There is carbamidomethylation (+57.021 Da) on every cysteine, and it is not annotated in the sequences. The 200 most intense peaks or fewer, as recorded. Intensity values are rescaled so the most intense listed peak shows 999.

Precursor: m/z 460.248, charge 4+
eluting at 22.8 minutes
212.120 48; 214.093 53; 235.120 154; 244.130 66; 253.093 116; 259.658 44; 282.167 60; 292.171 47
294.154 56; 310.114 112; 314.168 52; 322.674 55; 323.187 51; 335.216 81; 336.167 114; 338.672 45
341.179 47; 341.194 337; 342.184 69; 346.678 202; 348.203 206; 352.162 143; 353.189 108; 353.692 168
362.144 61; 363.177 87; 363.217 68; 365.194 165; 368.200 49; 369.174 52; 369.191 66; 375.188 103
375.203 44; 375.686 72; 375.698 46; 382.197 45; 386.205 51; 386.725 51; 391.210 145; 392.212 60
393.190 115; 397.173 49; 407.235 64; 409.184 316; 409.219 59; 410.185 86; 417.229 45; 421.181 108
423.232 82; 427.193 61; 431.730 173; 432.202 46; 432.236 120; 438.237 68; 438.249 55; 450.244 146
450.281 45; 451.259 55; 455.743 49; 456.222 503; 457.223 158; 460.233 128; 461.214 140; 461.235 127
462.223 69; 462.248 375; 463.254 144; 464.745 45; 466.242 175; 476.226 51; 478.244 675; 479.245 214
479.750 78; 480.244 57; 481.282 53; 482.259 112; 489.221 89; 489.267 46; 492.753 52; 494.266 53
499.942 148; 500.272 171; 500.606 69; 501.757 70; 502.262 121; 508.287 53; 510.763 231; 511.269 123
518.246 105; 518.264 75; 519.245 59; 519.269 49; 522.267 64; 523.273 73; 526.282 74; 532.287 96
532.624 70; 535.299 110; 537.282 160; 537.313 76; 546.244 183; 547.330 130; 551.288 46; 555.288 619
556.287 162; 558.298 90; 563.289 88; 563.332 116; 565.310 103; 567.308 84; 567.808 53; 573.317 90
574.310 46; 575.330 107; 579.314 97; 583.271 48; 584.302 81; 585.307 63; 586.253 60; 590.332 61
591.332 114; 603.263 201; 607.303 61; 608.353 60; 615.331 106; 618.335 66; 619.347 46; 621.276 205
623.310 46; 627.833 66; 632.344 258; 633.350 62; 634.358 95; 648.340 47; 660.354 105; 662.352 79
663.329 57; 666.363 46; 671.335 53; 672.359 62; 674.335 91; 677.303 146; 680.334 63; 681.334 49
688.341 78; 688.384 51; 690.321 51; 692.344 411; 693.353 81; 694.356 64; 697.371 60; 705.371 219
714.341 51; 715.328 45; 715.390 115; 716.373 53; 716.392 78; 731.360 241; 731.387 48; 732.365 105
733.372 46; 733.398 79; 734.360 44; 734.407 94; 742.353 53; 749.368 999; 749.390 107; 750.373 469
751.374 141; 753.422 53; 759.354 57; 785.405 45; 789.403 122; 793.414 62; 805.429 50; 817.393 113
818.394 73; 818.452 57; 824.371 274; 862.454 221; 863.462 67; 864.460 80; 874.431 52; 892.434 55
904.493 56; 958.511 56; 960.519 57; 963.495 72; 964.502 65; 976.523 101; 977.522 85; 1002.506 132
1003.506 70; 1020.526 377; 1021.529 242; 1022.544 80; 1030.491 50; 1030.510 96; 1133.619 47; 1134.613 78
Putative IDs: {"DKPHINIGTIGHVDHGK": "very high, 99%"}
Mods: none | Calculated monoisotopic mass: 1836.9595 Da | Matched intensity: 59% | Cleavages seen: 13 of 16 | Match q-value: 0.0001 | Residues whose order the peaks leave open: D1-K2, H15-K17
Peak labels: 341.194 -> y3 | 456.222 -> y4 | 555.288 -> y5 | 692.344 -> y6 | 346.678 -> y6++ | 749.368 -> y7 | 375.188 -> y7++ | 862.454 -> y8 | 431.730 -> y8++ | 963.495 -> y9 | 482.259 -> y9++ | 1020.526 -> y10 | 510.763 -> y10++ | 1133.619 -> y11 | 567.308 -> y11++ | 499.942 -> y14+++ | 375.203 -> y14++++ | 532.287 -> y15+++ | 244.130 -> b2 | 341.179 -> b3 | 478.244 -> b4 | 591.332 -> b5 | 705.371 -> b6 | 353.189 -> b6++ | 818.452 -> b7 | 438.237 -> b8++ | 976.523 -> b9 | 749.390 -> b14++ | 537.282 -> y5-H2O | 674.335 -> y6-H2O | 731.360 -> y7-H2O | 1002.506 -> y10-H2O | 501.757 -> y10-H2O++ | 558.298 -> y11-H2O++ | 615.331 -> y12-H2O++ | 672.359 -> y13-NH3++ | 789.403 -> y15-NH3++ | 573.317 -> b5-H2O | 688.341 -> b6-NH3 | 958.511 -> b9-H2O | 565.310 -> b11-NH3++ | 450.244 -> a4 | 563.332 -> a5 | 455.743 -> parent-H2O++++ | 235.120 -> int. PH | 253.093 -> int. DH | 310.114 -> int. DHG | 348.203 -> int. PHI | 352.162 -> int. HVD | 363.217 -> int. KPH | 365.194 -> int. HIN | 386.205 -> int. NIGT | 409.184 -> int. GHVD | 409.219 -> int. TIGH | 462.248 -> int. PHIN | 489.221 -> int. HVDH | 575.330 -> int. PHINI | 375.686 -> y7++ iso1 | 410.185 -> int. GHVD iso1 | 432.236 -> y8++ iso1 | 457.223 -> y4 iso1 | 463.254 -> int. PHIN iso1 | 479.245 -> b4 iso1 | 480.244 -> b4 iso2 | 500.272 -> y14+++ iso1 | 500.606 -> y14+++ iso2 | 511.269 -> y10++ iso1 | 532.624 -> y15+++ iso1 | 556.287 -> y5 iso1 | 567.808 -> y11++ iso1 | 693.353 -> y6 iso1 | 694.356 -> y6 iso2 | 732.365 -> y7-H2O iso1 | 733.372 -> y7-H2O iso2 | 750.373 -> y7 iso1 | 751.374 -> y7 iso2 | 863.462 -> y8 iso1 | 964.502 -> y9 iso1 | 977.522 -> b9 iso1 | 1003.506 -> y10-H2O iso1 | 1021.529 -> y10 iso1

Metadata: Sampled organism(s): Adineta vaga. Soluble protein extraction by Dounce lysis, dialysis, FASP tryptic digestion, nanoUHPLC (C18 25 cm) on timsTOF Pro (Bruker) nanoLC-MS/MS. Sample conditions: material: whole animal soluble protein extract. Enzyme: trypsin. Which instrument? timsTOF Pro.